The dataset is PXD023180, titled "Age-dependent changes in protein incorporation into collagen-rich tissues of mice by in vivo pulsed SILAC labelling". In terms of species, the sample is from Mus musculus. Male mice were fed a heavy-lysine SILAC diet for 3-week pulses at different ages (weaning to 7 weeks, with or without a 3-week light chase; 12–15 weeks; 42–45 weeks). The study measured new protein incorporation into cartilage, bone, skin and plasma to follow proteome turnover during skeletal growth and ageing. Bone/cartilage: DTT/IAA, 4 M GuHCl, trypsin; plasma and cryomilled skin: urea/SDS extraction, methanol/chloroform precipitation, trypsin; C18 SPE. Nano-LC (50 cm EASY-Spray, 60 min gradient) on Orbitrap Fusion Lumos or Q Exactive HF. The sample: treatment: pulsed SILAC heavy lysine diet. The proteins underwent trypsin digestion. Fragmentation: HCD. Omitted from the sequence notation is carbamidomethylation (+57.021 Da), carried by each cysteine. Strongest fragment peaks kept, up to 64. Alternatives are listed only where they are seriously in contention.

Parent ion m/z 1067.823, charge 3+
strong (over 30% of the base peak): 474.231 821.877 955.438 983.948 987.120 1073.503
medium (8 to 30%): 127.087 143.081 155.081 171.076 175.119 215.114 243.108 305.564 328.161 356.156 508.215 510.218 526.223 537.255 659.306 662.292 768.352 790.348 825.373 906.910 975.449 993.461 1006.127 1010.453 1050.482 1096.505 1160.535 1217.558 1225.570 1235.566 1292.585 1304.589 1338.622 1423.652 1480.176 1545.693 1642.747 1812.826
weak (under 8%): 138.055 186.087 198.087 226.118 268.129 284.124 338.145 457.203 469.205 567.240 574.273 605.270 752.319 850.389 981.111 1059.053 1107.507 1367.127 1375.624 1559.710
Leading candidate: GGAGP[+15.9949]P[+15.9949]GPEGGKGP[+15.9949]AGPP[+15.9949]GPP[+15.9949]GASGSP[+15.9949]GLQGMP[+15.9949]GER - leaning, 75%
Measured neutral mass: 3200.447 Da
Marked peaks: int(GP-CO) 127.087, int(GP[+15.9949]-CO) 143.081, int(GP) 155.081, int(GP[+15.9949]) 171.076, y1 175.119, b3 186.087, a4 215.114, int(AGP) 226.118, b4 243.108, int(P[+15.9949]GP) 268.129, int(GP[+15.9949]P[+15.9949]) 284.124, a5 328.161, b5-H2O 338.145, b5 356.156, y4-NH3 457.203, b6 469.205, y4 474.231, b7-H2O 508.215, int(P[+15.9949]P[+15.9949]GPE) 510.218, b7 526.223, y10(2+) 537.255, int(P[+15.9949]P[+15.9949]GPEG) 567.240, y5 605.270, y6 662.292, b9 752.319, y7 790.348, y17(2+) 821.877, y18(2+) 850.389, y19(2+) 906.910, y20(2+) 955.438, y21(2+) 983.948, y33(3+) 1006.127, y22-H2O(2+) 1010.453, y10 1073.503, y11 1160.535, y12 1217.558, y27(2+) 1225.570, b15 1235.566, b16 1292.585, y13 1304.589, y29(2+) 1338.622, y30(2+) 1367.127, y14 1375.624, y31(2+) 1423.652, y32(2+) 1480.176, y16 1545.693, b19 1559.710, y17 1642.747, y19 1812.826